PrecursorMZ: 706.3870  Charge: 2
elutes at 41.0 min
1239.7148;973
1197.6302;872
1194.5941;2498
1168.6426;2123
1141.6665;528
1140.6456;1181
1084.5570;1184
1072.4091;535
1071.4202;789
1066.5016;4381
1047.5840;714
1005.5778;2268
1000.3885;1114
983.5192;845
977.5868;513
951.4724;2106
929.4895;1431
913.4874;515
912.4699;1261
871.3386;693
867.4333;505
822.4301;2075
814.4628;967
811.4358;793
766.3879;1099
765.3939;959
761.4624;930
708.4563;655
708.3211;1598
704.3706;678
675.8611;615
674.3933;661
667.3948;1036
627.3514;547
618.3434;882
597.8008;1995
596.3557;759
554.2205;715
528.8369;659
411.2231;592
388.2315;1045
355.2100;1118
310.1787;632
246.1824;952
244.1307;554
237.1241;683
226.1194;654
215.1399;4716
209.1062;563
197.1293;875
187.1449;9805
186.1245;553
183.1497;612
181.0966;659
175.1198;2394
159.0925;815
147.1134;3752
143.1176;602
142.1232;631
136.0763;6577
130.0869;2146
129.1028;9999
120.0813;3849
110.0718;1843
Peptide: TLLTATGETITYK (0.99)
Monoisotopic mass: 1410.7606 Da; Error: -0.8 ppm; Matched intensity: 43%; Bond coverage: 8 of 12; Measured neutral mass: 1410.759 Da
Annotated peaks: 147.11 = y1, 310.18 = y2, 411.22 = y3, 811.44 = y7, 912.47 = y8, 983.52 = y9, 1084.56 = y10, 1197.63 = y11, 215.14 = b2, 129.10 = y1-H2O, 130.09 = y1-NH3, 197.13 = b2-H2O, 187.14 = a2, 136.08 = immonium Y

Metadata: The peptides come from proteins digested with trypsin. Acquired with HCD fragmentation.